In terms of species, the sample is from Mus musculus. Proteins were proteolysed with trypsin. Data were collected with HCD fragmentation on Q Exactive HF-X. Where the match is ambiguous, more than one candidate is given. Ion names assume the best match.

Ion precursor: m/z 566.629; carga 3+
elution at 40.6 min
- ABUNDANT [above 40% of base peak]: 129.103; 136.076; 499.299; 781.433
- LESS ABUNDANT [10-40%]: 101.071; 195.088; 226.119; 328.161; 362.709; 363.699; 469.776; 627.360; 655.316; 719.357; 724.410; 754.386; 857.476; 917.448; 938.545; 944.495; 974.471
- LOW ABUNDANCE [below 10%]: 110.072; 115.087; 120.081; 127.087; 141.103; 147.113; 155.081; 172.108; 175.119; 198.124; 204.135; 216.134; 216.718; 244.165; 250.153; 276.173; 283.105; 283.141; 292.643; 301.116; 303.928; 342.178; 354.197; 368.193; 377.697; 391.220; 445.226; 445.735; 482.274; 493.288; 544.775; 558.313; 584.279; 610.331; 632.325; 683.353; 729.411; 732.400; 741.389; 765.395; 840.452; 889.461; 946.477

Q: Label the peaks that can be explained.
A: {"499.299": "y4", "136.076": "Imm-Y", "781.433": "y7", "724.410": "y6", "754.386": "b7", "974.471": "b9", "362.709": "y6++", "655.316": "b6", "917.448": "b8", "226.119": "int. PQ", "944.495": "y8", "101.071": "Imm-Q", "328.161": "b6++", "627.360": "y5", "765.395": "y13++", "175.119": "y1", "391.220": "y7++", "250.153": "y4++", "377.697": "b7++", "610.331": "y5-NH3", "155.081": "int. GP", "283.141": "int. GPQ", "683.353": "int. PSRQDV", "198.124": "int. PQ-CO", "354.197": "y6-NH3++", "127.087": "int. GP-CO", "946.477": "a9", "141.103": "a2", "482.274": "y4-NH3", "584.279": "int. PSRQD"}

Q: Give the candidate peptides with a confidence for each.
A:
1. APSRQDVYGPQPQVR - high, 99%

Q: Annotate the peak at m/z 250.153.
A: Assignment for m/z 250.153: y4++, i.e. the last 4 residues (PQVR), charge 2+.